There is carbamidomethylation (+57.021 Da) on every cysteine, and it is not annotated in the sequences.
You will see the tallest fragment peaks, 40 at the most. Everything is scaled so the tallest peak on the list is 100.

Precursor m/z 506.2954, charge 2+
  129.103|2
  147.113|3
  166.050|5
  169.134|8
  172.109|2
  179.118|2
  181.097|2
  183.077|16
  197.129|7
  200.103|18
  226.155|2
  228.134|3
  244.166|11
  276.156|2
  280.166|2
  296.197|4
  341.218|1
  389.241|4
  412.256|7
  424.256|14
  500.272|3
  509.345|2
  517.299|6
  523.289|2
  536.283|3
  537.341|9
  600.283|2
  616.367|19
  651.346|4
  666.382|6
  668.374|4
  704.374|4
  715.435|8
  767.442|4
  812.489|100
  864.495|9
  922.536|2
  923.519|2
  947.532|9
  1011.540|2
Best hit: AQPVVQIEK - confident
Formula: C45H78N12O14; Precursor mass error: +0.2 ppm; Backbone bonds with an ion: 7 of 8; Precursor neutral mass: 1010.576 Da; Order taken from the database: A1-Q2
Annotation: y1-H2O at 129.103, y1 at 147.113, int(PV-CO) at 169.134, a2 at 172.109, b2-NH3 at 183.077, int(PV) at 197.129, b2 at 200.103, int(VQ) at 228.134, y2 at 276.156, int(PVV) at 296.197, int(VQI) at 341.218, y3 at 389.241, int(QPVV) at 424.256, y4-NH3 at 500.272, y4 at 517.299, int(PVVQI) at 537.341, y5 at 616.367, int(PVVQIE) at 666.382, y6 at 715.435, y7 at 812.489, y8-H2O at 922.536, y8-NH3 at 923.519

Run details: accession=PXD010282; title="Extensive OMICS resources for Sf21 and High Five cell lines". Species in the dataset: Spodoptera frugiperda and Trichoplusia ni. Protease: trypsin. Fragment m/z values are singly charged equivalents where a charge could be assigned, and as recorded otherwise.